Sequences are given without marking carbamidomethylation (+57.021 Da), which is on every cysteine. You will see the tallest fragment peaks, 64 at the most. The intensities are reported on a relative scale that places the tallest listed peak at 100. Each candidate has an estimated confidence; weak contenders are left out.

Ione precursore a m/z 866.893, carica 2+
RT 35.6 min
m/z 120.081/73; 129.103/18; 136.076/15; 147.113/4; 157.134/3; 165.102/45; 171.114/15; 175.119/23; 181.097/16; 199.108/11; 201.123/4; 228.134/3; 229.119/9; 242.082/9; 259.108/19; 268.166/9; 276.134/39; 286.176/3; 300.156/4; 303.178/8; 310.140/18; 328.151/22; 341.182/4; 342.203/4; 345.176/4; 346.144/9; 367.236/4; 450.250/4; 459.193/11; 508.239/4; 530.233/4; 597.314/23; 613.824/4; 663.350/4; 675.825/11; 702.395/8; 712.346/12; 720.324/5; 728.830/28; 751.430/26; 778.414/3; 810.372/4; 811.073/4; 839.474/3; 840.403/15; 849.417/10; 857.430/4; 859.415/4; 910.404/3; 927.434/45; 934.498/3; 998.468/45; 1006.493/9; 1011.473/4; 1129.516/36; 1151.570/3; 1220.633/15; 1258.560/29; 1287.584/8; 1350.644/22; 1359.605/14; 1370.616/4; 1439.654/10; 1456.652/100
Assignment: FQPTEMASQDFFQR with an M+1 precursor
Est. probability: 0.90
Also possible: -
PTMs: none
Share of listed intensity explained: 66%
Protein: AP-2 complex subunit alpha-2 (AP2A2, O94973)
Residues: 827-840
Organism: Homo sapiens
Residues whose order the peaks leave open: F1-Q2
Explained peaks:
- 1456.652: y12
- 120.081: Imm-F
- 998.468: y8
- 927.434: y7
- 276.134: b2
- 1129.516: y9
- 1258.560: y10
- 728.830: y12^2+
- 597.314: y4
- 175.119: y1
- 328.151: internal PTE
- 259.108: b2-17
- 310.140: internal PTE-18
- 181.097: internal PT-18
- 840.403: y6
- 171.114: internal PT-28
- 1359.605: y11
- 712.346: y5
- 199.108: internal PT
- 459.193: internal PTEM
- 303.178: y2
- 720.324: y12-17^2+
- 530.233: internal PTEMA
- 450.250: y3
- 910.404: y7-17

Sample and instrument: The analysed material came from Homo sapiens. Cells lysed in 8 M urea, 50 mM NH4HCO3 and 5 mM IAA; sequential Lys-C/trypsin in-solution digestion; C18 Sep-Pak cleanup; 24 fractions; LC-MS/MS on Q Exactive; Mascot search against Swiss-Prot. Conditions of this sample: run type: fraction series; strain: Hep3B; material: cells; health: hepatocellular carcinoma; method: Q Exactive, data-dependent LC-MS/MS; fraction: fraction 8. Fragmentation | HCD.